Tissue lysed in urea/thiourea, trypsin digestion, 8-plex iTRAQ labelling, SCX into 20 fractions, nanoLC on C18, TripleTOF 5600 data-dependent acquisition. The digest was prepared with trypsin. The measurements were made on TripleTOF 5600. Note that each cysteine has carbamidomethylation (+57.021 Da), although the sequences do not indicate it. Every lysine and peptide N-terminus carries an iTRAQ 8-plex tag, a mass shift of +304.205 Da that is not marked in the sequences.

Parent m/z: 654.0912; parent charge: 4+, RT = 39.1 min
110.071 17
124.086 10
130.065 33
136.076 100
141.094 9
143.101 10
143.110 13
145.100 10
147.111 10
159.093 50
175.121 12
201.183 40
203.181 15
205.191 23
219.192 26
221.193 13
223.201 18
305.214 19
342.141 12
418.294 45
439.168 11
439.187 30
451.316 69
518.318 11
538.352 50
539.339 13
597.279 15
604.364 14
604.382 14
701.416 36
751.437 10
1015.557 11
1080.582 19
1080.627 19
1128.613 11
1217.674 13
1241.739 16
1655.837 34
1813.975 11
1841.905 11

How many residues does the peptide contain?
It contains 16 residues.

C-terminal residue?
Lysine (K).

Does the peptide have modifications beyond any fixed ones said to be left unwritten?
None to report.

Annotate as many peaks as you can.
[(451.316, "y1 +K"), (538.352, "y2 +S"), (701.416, "y3 +Y"), (418.294, "b1 +L"), (604.382, "b2 +W"), (751.437, "b3 +F"), (1080.582, "b6 +TLD"), (1217.674, "b7 +H"), (1655.837, "b11"), (1841.905, "b12 +W"), (110.071, "imm H"), (136.076, "imm Y"), (159.093, "imm W"), (305.214, "intact tag")]

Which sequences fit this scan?
LWFTLDHPPEDWAYSK - secure, 99%